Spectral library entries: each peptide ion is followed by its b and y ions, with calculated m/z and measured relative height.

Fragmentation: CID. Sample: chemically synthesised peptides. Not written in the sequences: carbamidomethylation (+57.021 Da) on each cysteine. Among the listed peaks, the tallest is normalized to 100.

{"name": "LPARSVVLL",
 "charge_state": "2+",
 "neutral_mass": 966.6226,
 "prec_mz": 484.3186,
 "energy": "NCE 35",
 "data": [[211.144, 3, "b2"], [245.186, 41, "y2"], [263.161, 1, "b5^2"], [282.181, 1, "b3"], [344.254, 5, "y3"], [362.229, 35, "b7^2"], [379.250, 1, "y7^2"], [418.771, 91, "b8^2"], [427.777, 42, "y8^2"], [438.282, 6, "b4"], [443.323, 1, "y4"], [525.314, 1, "b5"], [530.355, 1, "y5"], [624.383, 13, "b6"], [686.456, 1, "y6"], [723.451, 100, "b7"], [757.493, 7, "y7"], [836.535, 29, "b8"], [854.546, 5, "y8"]]}

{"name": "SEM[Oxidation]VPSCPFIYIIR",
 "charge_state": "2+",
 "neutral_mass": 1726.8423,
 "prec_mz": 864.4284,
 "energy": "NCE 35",
 "data": [[288.203, 2, "y2"], [364.117, 12, "b3"], [401.287, 3, "y3"], [461.281, 1, "y7^2"], [463.186, 18, "b4"], [541.297, 1, "y8^2"], [560.238, 1, "b5"], [564.350, 12, "y4"], [633.339, 8, "y10^2"], [647.271, 1, "b6"], [677.434, 2, "y5"], [682.873, 2, "y11^2"], [756.391, 9, "y12^2"], [807.301, 7, "b7"], [824.503, 2, "y6"], [904.354, 1, "b8"], [921.556, 13, "y7"], [1051.422, 1, "b9"], [1081.586, 4, "y8"], [1164.506, 8, "b10"], [1168.618, 4, "y9"], [1265.671, 100, "y10"], [1327.570, 3, "b11"], [1364.740, 4, "y11"], [1440.654, 2, "b12"], [1553.738, 2, "b13"]]}

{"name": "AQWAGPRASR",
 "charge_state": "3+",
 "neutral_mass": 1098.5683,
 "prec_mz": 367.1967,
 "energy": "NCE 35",
 "data": [[167.098, 1, "y3^2"], [175.119, 1, "y1"], [200.103, 13, "b2"], [245.148, 1, "y4^2"], [262.151, 1, "y2"], [293.675, 1, "y5^2"], [322.185, 5, "y6^2"], [333.188, 1, "y3"], [357.704, 10, "y7^2"], [384.201, 1, "b7^2"], [386.182, 2, "b3"], [450.744, 100, "y8^2"], [457.219, 2, "b4"], [463.236, 1, "b9^2"], [489.289, 1, "y4"], [514.241, 1, "b5"], [514.773, 1, "y9^2"], [586.342, 1, "y5"], [611.294, 1, "b6"]]}

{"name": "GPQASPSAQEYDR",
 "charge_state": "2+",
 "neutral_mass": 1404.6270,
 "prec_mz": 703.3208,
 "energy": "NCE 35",
 "data": [[283.140, 3, "b3"], [290.146, 1, "y2"], [354.177, 6, "b4"], [391.177, 1, "y6^2"], [441.209, 20, "b5"], [453.209, 4, "y3"], [483.220, 1, "y8^2"], [526.736, 1, "y9^2"], [538.262, 1, "b6"], [562.254, 1, "y10^2"], [582.252, 4, "y4"], [625.294, 1, "b7"], [626.284, 2, "y11^2"], [674.810, 2, "y12^2"], [696.331, 1, "b8"], [710.310, 2, "y5"], [781.348, 3, "y6"], [824.390, 2, "b9"], [868.380, 3, "y7"], [953.432, 2, "b10"], [965.432, 100, "y8"], [1052.464, 35, "y9"], [1116.496, 1, "b11"], [1123.501, 16, "y10"], [1231.523, 2, "b12"], [1251.560, 2, "y11"]]}